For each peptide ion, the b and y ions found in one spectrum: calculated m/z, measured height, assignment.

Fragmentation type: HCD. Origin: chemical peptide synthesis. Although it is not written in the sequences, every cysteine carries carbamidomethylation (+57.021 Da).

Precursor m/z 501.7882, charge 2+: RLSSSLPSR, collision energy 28
175.119 880 y1
270.192 61 b2
359.204 81 y3
531.289 69 b5
644.373 999 b6
646.352 74 y6
733.384 182 y7
828.457 614 b8
846.468 509 y8

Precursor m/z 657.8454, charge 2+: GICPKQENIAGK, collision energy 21
147.113 40 y1
204.134 206 y2
275.171 180 y3
331.143 452 b3
492.777 118 y9^2
572.793 999 y10^2
984.547 659 y9
1040.519 76 b9
1111.556 75 b10

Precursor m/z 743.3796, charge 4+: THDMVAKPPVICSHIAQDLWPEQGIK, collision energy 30
147.113 107 y1
239.114 471 b2
260.197 24 y2
317.218 69 y3
336.190 91 y6^2
354.141 234 b3
440.721 122 b8^2
445.277 101 y4
485.181 174 b4
525.259 156 b14^3
538.781 25 b10^2
562.953 22 b15^3
574.320 52 y5
584.250 238 b5
586.632 48 b16^3
595.324 15 b11^2
629.319 22 b17^3
655.287 219 b6
667.661 287 b18^3
671.372 999 y6
675.339 44 b12^2
705.356 48 b19^3
730.045 161 y19^3
783.382 121 b7
787.384 104 b14^2
843.926 61 b15^2
857.452 294 y7
879.445 75 b16^2
880.435 42 b8
891.436 44 y15^2
911.468 73 y24^3
943.474 55 b17^2
970.536 102 y8
977.487 19 b9
1000.988 107 b18^2
1046.038 145 y18^2
1057.530 85 b19^2
1085.563 98 y9
1094.565 170 y19^2
1150.569 20 b20^2
1213.621 65 y10
1284.658 131 y11

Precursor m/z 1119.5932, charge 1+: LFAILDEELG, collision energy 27
189.123 14 y2
261.160 202 b2
318.166 14 y3
332.197 999 b3
445.281 919 b4
558.365 292 b5
562.235 11 y5
673.392 238 b6
675.320 96 y6
788.404 56 y7
802.435 257 b7
859.441 25 y8
931.477 776 b8
1044.561 202 b9

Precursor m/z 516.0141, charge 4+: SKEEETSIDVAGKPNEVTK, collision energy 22
147.113 24 y1
173.092 11 b3^2
248.160 10 y2
344.187 9 y6^2
348.201 36 y10^3
352.659 19 b6^2
386.544 34 y11^3
396.175 23 b7^2
424.238 83 y12^3
436.745 193 y8^2
453.249 22 y13^3
472.264 478 y9^2
474.219 17 b4
486.931 15 y14^3
510.230 164 b9^2
521.798 312 y10^2
559.764 33 b10^2
572.276 11 b16^3
579.312 999 y11^2
595.283 25 b11^2
603.262 35 b5
623.794 11 b12^2
635.854 101 y12^2
679.370 94 y13^2
687.367 58 y6
687.841 12 b13^2
704.310 38 b6
729.894 26 y14^2
791.342 130 b7
904.426 30 b8
1019.453 39 b9

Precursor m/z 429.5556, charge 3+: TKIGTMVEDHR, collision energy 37
156.593 22 y2^2
175.119 245 y1
214.106 21 y3^2
230.150 95 b2
312.178 999 y2
328.162 30 y5^2
343.234 36 b3
393.682 12 y6^2
400.255 22 b4
427.205 90 y3
472.716 9 y8^2
501.303 26 b5
556.247 290 y4
632.344 36 b6
655.316 236 y5
786.356 87 y6
887.404 23 y7
944.425 97 y8

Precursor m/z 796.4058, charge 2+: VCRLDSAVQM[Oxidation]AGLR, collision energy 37
175.119 886 y1
260.106 234 b2
288.203 64 y2
345.224 130 y3
416.207 377 b3
416.262 222 y4
451.232 66 b8^2
529.292 112 b4
588.779 65 b10^2
644.318 999 b5
691.356 72 y6
802.388 373 b7
901.456 403 b8
948.493 215 y9
1029.515 288 b9
1063.520 81 y10

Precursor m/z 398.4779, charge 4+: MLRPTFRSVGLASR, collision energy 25
131.579 1 y2^2
167.098 14 y3^2
175.119 27 y1
201.120 6 b3^2
223.640 4 y4^2
252.150 2 y5^2
262.151 79 y2
300.170 1 b5^2
330.517 1 b8^3
333.188 180 y3
363.539 3 b9^3
382.546 10 b10^3
397.560 7 y11^3
401.233 7 b3
423.251 7 y8^2
443.920 5 b12^3
446.272 15 y4
449.593 127 y12^3
451.755 6 b7^2
487.288 999 y13^3
495.271 8 b8^2
496.785 19 y9^2
503.294 24 y5
544.805 11 b9^2
547.309 14 y10^2
573.316 352 b10^2
595.836 63 y11^2
599.333 1 b5
602.362 3 y6
629.858 73 b11^2
665.377 3 b12^2
689.394 6 y7
746.402 1 b6

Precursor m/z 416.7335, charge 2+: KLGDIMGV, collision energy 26
118.086 432 y1
175.108 999 y2
242.186 46 b2
299.208 24 b3
306.148 129 y3
358.194 26 b7^2
414.235 140 b4
527.319 559 b5
658.359 683 b6
715.381 460 b7

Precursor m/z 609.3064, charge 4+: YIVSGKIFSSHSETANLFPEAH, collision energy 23
156.077 100 y1
227.108 105 y4^2
227.114 105 y2
277.155 104 b2
300.642 67 y5^2
356.156 31 y3
357.184 10 y6^2
376.223 35 b3
453.209 999 y4
463.255 12 b4
520.277 7 b5
536.607 10 b15^3
574.621 64 b16^3
600.278 202 y5
612.316 28 b17^3
713.362 40 y6
718.364 26 b13^2
720.024 95 y20^3
757.718 11 y21^3
760.383 14 b21^3
761.456 10 b7
768.888 42 b14^2
804.407 131 b15^2
861.428 680 b16^2
898.442 11 y8
917.970 472 b17^2
991.505 19 b18^2
999.489 8 y9
1104.552 8 b20^2

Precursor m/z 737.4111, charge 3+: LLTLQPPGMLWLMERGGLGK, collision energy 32
147.113 22 y1
204.134 19 y2
227.175 151 b2
294.185 5 y6^2
317.218 2 y3
328.223 125 b3
374.240 3 y4
431.261 11 y5
441.307 18 b4
480.768 2 y9^2
569.366 30 b5
573.808 5 y10^2
587.362 17 y6
630.350 5 y11^2
695.870 3 y12^2
716.405 16 y7
724.381 28 y13^2
772.907 123 y14^2
821.434 999 y15^2
847.445 44 y8
885.463 23 y16^2
942.005 10 y17^2
947.508 20 b17^2
960.530 38 y9
992.529 34 y18^2
1146.609 45 y10
1259.693 21 y11
1390.733 5 y12
1447.755 5 y13
1544.808 22 y14
1641.860 12 y15

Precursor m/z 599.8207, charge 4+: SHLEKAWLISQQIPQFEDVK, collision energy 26
147.113 14 y1
225.098 58 b2
246.181 69 y2
338.182 20 b3
360.206 4 b9^3
361.208 10 y3
389.217 3 b10^3
426.722 3 b7^2
431.719 301 y7^2
431.903 31 b11^3
467.225 19 b4
474.589 43 b12^3
483.264 43 b8^2
488.261 12 y8^2
490.251 15 y4
512.284 11 b13^3
539.806 140 b9^2
583.322 109 b10^2
595.320 12 b5
637.319 67 y5
647.351 203 b11^2
666.357 15 b6
711.380 452 b12^2
765.378 25 y6
767.922 36 b13^2
852.436 24 b7
862.430 999 y7
965.520 34 b8
965.525 34 y16^2
975.515 19 y8
1078.604 68 b9
1165.636 13 b10
1293.695 15 b11

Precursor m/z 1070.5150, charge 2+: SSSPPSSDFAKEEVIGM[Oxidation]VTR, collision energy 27
175.119 53 y1
579.292 150 y5
692.376 83 y6
745.300 68 b8
791.444 78 y7
920.487 93 y8
939.967 999 y17^2
963.405 52 b10
983.483 255 y18^2
1026.999 76 y19^2
1049.530 133 y9
1177.625 112 y10
1248.662 55 y11
1395.730 140 y12
1561.738 52 b15
1781.874 91 y16

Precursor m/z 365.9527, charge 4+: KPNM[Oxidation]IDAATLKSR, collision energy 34
175.119 881 y1
195.627 28 y3^2
226.155 199 b2
244.120 111 b4^2
252.169 107 y4^2
262.151 477 y2
302.692 354 y5^2
338.211 296 y6^2
340.198 494 b3
373.730 297 y7^2
390.246 999 y3
431.243 366 y8^2
487.233 288 b4
487.785 31 y9^2
503.330 624 y4
600.317 26 b5
600.326 26 b11^2
604.378 621 y5
675.415 329 y6
746.452 92 y7
861.479 53 y8